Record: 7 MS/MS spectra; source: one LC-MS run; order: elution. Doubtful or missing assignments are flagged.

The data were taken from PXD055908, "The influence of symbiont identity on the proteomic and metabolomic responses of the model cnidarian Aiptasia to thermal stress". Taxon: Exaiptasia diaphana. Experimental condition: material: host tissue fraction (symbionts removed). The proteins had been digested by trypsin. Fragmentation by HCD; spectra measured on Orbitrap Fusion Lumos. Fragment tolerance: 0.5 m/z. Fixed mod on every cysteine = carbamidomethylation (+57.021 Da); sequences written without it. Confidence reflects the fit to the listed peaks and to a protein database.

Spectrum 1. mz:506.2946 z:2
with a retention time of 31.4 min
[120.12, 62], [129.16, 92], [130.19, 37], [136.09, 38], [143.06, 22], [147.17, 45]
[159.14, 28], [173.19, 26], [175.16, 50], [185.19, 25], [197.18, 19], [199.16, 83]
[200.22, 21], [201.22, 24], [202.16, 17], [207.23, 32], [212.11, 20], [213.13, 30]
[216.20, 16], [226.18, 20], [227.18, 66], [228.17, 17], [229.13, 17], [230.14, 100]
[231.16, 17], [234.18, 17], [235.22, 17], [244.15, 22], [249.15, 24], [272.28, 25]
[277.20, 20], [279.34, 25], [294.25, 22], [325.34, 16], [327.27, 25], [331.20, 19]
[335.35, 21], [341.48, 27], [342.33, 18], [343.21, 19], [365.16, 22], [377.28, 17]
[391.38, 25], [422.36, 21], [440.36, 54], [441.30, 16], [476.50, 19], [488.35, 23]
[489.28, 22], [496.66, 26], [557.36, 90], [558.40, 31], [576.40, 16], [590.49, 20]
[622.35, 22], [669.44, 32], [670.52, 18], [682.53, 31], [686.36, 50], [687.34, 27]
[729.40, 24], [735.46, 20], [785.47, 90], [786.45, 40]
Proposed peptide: LLVEPEGVR - fairly confident
Assignments:
[120.12, 62] ?, [129.16, 92] ?, [130.19, 37] ?, [136.09, 38] ?, [143.06, 22] ?, [147.17, 45] ?
[159.14, 28] ?, [173.19, 26] ?, [175.16, 50] y1, [185.19, 25] ?, [197.18, 19] ?, [199.16, 83] a2
[200.22, 21] ?, [201.22, 24] ?, [202.16, 17] ?, [207.23, 32] ?, [212.11, 20] ?, [213.13, 30] ?
[216.20, 16] ?, [226.18, 20] ?, [227.18, 66] b2, [228.17, 17] ?, [229.13, 17] ?, [230.14, 100] ?
[231.16, 17] ?, [234.18, 17] ?, [235.22, 17] ?, [244.15, 22] ?, [249.15, 24] ?, [272.28, 25] ?
[277.20, 20] ?, [279.34, 25] y5^2, [294.25, 22] ?, [325.34, 16] ?, [327.27, 25] ?, [331.20, 19] y3
[335.35, 21] ?, [341.48, 27] ?, [342.33, 18] ?, [343.21, 19] ?, [365.16, 22] ?, [377.28, 17] ?
[391.38, 25] ?, [422.36, 21] ?, [440.36, 54] ?, [441.30, 16] ?, [476.50, 19] ?, [488.35, 23] ?
[489.28, 22] ?, [496.66, 26] ?, [557.36, 90] y5, [558.40, 31] y5 13C, [576.40, 16] ?, [590.49, 20] ?
[622.35, 22] ?, [669.44, 32] ?, [670.52, 18] ?, [682.53, 31] ?, [686.36, 50] y6, [687.34, 27] y6 13C
[729.40, 24] ?, [735.46, 20] ?, [785.47, 90] y7, [786.45, 40] y7 13C

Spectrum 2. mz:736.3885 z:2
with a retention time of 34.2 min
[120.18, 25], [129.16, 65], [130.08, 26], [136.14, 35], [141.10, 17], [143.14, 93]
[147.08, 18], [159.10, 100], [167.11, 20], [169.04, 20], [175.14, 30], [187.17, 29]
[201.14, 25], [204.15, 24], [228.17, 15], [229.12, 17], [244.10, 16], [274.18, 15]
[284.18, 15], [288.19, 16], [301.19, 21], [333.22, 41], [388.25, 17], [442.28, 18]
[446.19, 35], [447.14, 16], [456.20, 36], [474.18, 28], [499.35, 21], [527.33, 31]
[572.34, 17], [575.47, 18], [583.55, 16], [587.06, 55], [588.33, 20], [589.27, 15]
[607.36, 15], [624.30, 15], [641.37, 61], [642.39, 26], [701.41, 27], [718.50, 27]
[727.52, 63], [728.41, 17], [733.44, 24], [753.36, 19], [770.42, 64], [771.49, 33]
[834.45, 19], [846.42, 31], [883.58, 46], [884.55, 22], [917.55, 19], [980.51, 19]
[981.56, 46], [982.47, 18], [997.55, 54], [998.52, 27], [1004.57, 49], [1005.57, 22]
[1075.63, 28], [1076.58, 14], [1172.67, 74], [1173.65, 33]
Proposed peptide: VSLPASANCQVAVR - confident
Assignments:
[120.18, 25] ?, [129.16, 65] ?, [130.08, 26] ?, [136.14, 35] ?, [141.10, 17] ?, [143.14, 93] ?
[147.08, 18] ?, [159.10, 100] a2, [167.11, 20] ?, [169.04, 20] ?, [175.14, 30] y1, [187.17, 29] b2
[201.14, 25] ?, [204.15, 24] ?, [228.17, 15] ?, [229.12, 17] ?, [244.10, 16] ?, [274.18, 15] y2
[284.18, 15] ?, [288.19, 16] ?, [301.19, 21] ?, [333.22, 41] ?, [388.25, 17] ?, [442.28, 18] ?
[446.19, 35] ?, [447.14, 16] ?, [456.20, 36] ?, [474.18, 28] ?, [499.35, 21] ?, [527.33, 31] a6
[572.34, 17] y5, [575.47, 18] ?, [583.55, 16] ?, [587.06, 55] y11^2, [588.33, 20] ?, [589.27, 15] ?
[607.36, 15] ?, [624.30, 15] ?, [641.37, 61] ?, [642.39, 26] ?, [701.41, 27] ?, [718.50, 27] ?
[727.52, 63] parent-H2O^2, [728.41, 17] ?, [733.44, 24] ?, [753.36, 19] ?, [770.42, 64] ?, [771.49, 33] ?
[834.45, 19] ?, [846.42, 31] y7, [883.58, 46] ?, [884.55, 22] ?, [917.55, 19] y8, [980.51, 19] ?
[981.56, 46] ?, [982.47, 18] ?, [997.55, 54] ?, [998.52, 27] ?, [1004.57, 49] y9, [1005.57, 22] y9 13C
[1075.63, 28] y10, [1076.58, 14] y10 13C, [1172.67, 74] y11, [1173.65, 33] y11 13C

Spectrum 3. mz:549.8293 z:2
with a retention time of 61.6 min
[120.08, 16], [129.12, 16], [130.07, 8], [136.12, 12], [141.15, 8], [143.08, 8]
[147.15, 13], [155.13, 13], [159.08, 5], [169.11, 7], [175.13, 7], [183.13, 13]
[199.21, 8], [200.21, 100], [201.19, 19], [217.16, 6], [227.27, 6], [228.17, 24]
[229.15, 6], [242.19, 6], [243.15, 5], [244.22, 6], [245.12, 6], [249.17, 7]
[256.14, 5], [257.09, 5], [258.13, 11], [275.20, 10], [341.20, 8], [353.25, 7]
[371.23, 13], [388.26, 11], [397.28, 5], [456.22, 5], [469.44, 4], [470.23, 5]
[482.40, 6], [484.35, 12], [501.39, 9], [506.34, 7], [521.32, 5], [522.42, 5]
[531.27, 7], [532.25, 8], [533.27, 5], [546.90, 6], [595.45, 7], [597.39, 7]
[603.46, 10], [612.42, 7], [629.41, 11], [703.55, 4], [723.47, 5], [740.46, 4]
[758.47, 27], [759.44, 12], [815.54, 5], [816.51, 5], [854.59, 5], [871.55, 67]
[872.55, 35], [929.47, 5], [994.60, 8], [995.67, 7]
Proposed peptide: NILEQLLQK - confident
Assignments:
[120.08, 16] ?, [129.12, 16] y1-H2O, [130.07, 8] ?, [136.12, 12] ?, [141.15, 8] ?, [143.08, 8] ?
[147.15, 13] y1, [155.13, 13] ?, [159.08, 5] ?, [169.11, 7] ?, [175.13, 7] ?, [183.13, 13] ?
[199.21, 8] ?, [200.21, 100] a2, [201.19, 19] ?, [217.16, 6] ?, [227.27, 6] ?, [228.17, 24] b2
[229.15, 6] ?, [242.19, 6] ?, [243.15, 5] ?, [244.22, 6] ?, [245.12, 6] ?, [249.17, 7] ?
[256.14, 5] ?, [257.09, 5] y2-H2O, [258.13, 11] y2-NH3, [275.20, 10] y2, [341.20, 8] b3, [353.25, 7] ?
[371.23, 13] y3-NH3, [388.26, 11] y3, [397.28, 5] ?, [456.22, 5] ?, [469.44, 4] ?, [470.23, 5] b4
[482.40, 6] ?, [484.35, 12] y4-NH3, [501.39, 9] y4, [506.34, 7] ?, [521.32, 5] ?, [522.42, 5] ?
[531.27, 7] ?, [532.25, 8] ?, [533.27, 5] ?, [546.90, 6] ?, [595.45, 7] ?, [597.39, 7] ?
[603.46, 10] ?, [612.42, 7] y5-NH3, [629.41, 11] y5, [703.55, 4] ?, [723.47, 5] ?, [740.46, 4] y6-H2O
[758.47, 27] y6, [759.44, 12] y6 13C, [815.54, 5] ?, [816.51, 5] ?, [854.59, 5] y7-NH3, [871.55, 67] y7
[872.55, 35] y7 13C, [929.47, 5] ?, [994.60, 8] ?, [995.67, 7] ?

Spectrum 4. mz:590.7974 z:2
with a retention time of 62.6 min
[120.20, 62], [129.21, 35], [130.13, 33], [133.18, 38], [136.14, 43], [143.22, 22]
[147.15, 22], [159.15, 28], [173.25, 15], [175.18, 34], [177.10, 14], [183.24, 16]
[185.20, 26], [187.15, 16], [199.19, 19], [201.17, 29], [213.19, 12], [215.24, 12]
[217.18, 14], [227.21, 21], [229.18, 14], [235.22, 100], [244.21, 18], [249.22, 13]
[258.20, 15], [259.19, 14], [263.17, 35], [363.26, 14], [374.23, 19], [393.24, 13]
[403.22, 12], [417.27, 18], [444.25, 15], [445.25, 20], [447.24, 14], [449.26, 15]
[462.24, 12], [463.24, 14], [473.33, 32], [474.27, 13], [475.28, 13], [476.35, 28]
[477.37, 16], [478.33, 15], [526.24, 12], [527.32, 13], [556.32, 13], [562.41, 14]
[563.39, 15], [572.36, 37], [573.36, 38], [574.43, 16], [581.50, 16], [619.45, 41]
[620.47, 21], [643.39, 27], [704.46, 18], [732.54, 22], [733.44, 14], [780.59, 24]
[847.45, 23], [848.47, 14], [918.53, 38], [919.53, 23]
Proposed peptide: DFADLPEFVK - fairly confident
Assignments:
[120.20, 62] F immonium, [129.21, 35] y1-H2O, [130.13, 33] ?, [133.18, 38] ?, [136.14, 43] ?, [143.22, 22] ?
[147.15, 22] y1, [159.15, 28] ?, [173.25, 15] ?, [175.18, 34] ?, [177.10, 14] ?, [183.24, 16] ?
[185.20, 26] ?, [187.15, 16] ?, [199.19, 19] ?, [201.17, 29] ?, [213.19, 12] ?, [215.24, 12] ?
[217.18, 14] ?, [227.21, 21] ?, [229.18, 14] y2-NH3, [235.22, 100] a2, [244.21, 18] ?, [249.22, 13] ?
[258.20, 15] ?, [259.19, 14] ?, [263.17, 35] b2, [363.26, 14] ?, [374.23, 19] ?, [393.24, 13] y3
[403.22, 12] ?, [417.27, 18] ?, [444.25, 15] ?, [445.25, 20] ?, [447.24, 14] ?, [449.26, 15] b4
[462.24, 12] ?, [463.24, 14] ?, [473.33, 32] ?, [474.27, 13] ?, [475.28, 13] ?, [476.35, 28] ?
[477.37, 16] ?, [478.33, 15] ?, [526.24, 12] ?, [527.32, 13] ?, [556.32, 13] ?, [562.41, 14] b5
[563.39, 15] ?, [572.36, 37] ?, [573.36, 38] ?, [574.43, 16] ?, [581.50, 16] ?, [619.45, 41] y5
[620.47, 21] y5 13C, [643.39, 27] ?, [704.46, 18] ?, [732.54, 22] y6, [733.44, 14] y6 13C, [780.59, 24] ?
[847.45, 23] y7, [848.47, 14] y7 13C, [918.53, 38] y8, [919.53, 23] y8 13C

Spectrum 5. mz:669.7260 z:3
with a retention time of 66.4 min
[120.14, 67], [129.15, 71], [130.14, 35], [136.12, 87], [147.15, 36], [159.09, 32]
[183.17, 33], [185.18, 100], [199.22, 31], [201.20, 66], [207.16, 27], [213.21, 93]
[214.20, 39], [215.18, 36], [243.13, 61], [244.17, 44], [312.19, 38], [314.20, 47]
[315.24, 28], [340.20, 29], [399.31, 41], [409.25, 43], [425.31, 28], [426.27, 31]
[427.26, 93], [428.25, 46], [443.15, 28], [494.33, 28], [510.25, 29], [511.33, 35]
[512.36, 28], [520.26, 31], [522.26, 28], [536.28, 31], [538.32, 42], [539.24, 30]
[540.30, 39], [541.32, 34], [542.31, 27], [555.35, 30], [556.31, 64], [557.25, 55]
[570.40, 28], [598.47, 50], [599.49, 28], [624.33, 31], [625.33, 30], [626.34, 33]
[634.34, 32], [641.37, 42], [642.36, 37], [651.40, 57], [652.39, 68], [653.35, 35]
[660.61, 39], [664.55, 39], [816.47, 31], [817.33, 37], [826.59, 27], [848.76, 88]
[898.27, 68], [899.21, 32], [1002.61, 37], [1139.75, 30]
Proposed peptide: VLVTGADVLHSFAVPALAVK - fairly confident
Assignments:
[120.14, 67] F immonium, [129.15, 71] y1-H2O, [130.14, 35] ?, [136.12, 87] ?, [147.15, 36] y1, [159.09, 32] ?
[183.17, 33] ?, [185.18, 100] a2, [199.22, 31] ?, [201.20, 66] ?, [207.16, 27] ?, [213.21, 93] b2
[214.20, 39] ?, [215.18, 36] ?, [243.13, 61] ?, [244.17, 44] ?, [312.19, 38] b3, [314.20, 47] ?
[315.24, 28] ?, [340.20, 29] ?, [399.31, 41] ?, [409.25, 43] ?, [425.31, 28] ?, [426.27, 31] ?
[427.26, 93] ?, [428.25, 46] ?, [443.15, 28] ?, [494.33, 28] b10-H2O^2, [510.25, 29] ?, [511.33, 35] ?
[512.36, 28] ?, [520.26, 31] ?, [522.26, 28] ?, [536.28, 31] ?, [538.32, 42] ?, [539.24, 30] ?
[540.30, 39] ?, [541.32, 34] ?, [542.31, 27] ?, [555.35, 30] ?, [556.31, 64] ?, [557.25, 55] ?
[570.40, 28] y11^2, [598.47, 50] y6, [599.49, 28] ?, [624.33, 31] ?, [625.33, 30] ?, [626.34, 33] ?
[634.34, 32] ?, [641.37, 42] ?, [642.36, 37] ?, [651.40, 57] ?, [652.39, 68] ?, [653.35, 35] ?
[660.61, 39] ?, [664.55, 39] ?, [816.47, 31] ?, [817.33, 37] ?, [826.59, 27] ?, [848.76, 88] y17^2
[898.27, 68] y18^2, [899.21, 32] ?, [1002.61, 37] y10, [1139.75, 30] y11

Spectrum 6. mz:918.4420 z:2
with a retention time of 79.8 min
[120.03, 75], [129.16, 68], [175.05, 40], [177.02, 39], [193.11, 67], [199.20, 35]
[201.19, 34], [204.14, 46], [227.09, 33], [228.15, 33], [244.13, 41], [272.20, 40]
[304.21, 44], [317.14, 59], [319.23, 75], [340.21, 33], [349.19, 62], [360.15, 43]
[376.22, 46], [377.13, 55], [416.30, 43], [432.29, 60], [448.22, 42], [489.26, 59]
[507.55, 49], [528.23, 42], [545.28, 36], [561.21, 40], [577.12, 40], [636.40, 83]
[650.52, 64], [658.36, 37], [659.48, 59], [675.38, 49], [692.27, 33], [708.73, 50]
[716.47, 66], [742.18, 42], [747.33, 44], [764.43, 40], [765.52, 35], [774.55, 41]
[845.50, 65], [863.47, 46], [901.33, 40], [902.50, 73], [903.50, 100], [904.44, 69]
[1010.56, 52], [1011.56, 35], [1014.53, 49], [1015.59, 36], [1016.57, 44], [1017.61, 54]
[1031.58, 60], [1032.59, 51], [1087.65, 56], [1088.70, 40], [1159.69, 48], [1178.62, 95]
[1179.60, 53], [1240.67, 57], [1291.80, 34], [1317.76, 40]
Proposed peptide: DSNVEIFWENIINDK - confident
Assignments:
[120.03, 75] F immonium, [129.16, 68] y1-H2O, [175.05, 40] a2, [177.02, 39] ?, [193.11, 67] ?, [199.20, 35] ?
[201.19, 34] ?, [204.14, 46] ?, [227.09, 33] ?, [228.15, 33] ?, [244.13, 41] ?, [272.20, 40] ?
[304.21, 44] ?, [317.14, 59] b3, [319.23, 75] ?, [340.21, 33] ?, [349.19, 62] ?, [360.15, 43] ?
[376.22, 46] y3, [377.13, 55] ?, [416.30, 43] b4, [432.29, 60] ?, [448.22, 42] ?, [489.26, 59] y4
[507.55, 49] ?, [528.23, 42] b5-NH3, [545.28, 36] b5, [561.21, 40] ?, [577.12, 40] ?, [636.40, 83] ?
[650.52, 64] ?, [658.36, 37] b6, [659.48, 59] ?, [675.38, 49] ?, [692.27, 33] ?, [708.73, 50] ?
[716.47, 66] y6, [742.18, 42] ?, [747.33, 44] ?, [764.43, 40] ?, [765.52, 35] ?, [774.55, 41] ?
[845.50, 65] y7, [863.47, 46] ?, [901.33, 40] ?, [902.50, 73] ?, [903.50, 100] ?, [904.44, 69] ?
[1010.56, 52] ?, [1011.56, 35] ?, [1014.53, 49] ?, [1015.59, 36] ?, [1016.57, 44] ?, [1017.61, 54] ?
[1031.58, 60] y8, [1032.59, 51] ?, [1087.65, 56] ?, [1088.70, 40] ?, [1159.69, 48] ?, [1178.62, 95] y9
[1179.60, 53] y9 13C, [1240.67, 57] ?, [1291.80, 34] y10, [1317.76, 40] ?

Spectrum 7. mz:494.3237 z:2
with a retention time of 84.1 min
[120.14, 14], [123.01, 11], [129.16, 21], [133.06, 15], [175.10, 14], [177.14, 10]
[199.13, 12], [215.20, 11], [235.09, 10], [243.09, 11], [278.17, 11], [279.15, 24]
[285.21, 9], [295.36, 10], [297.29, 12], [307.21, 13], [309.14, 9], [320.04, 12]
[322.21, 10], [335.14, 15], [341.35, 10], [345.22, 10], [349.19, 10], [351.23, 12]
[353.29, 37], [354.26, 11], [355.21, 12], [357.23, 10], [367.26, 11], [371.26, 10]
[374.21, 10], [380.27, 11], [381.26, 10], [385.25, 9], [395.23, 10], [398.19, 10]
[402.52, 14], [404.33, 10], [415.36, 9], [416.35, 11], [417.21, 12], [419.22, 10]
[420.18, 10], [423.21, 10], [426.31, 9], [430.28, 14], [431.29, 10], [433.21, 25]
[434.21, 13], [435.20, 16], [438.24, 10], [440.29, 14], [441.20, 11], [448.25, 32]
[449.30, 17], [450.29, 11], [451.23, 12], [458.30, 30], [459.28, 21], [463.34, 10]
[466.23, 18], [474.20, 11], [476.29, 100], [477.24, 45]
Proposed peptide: not identified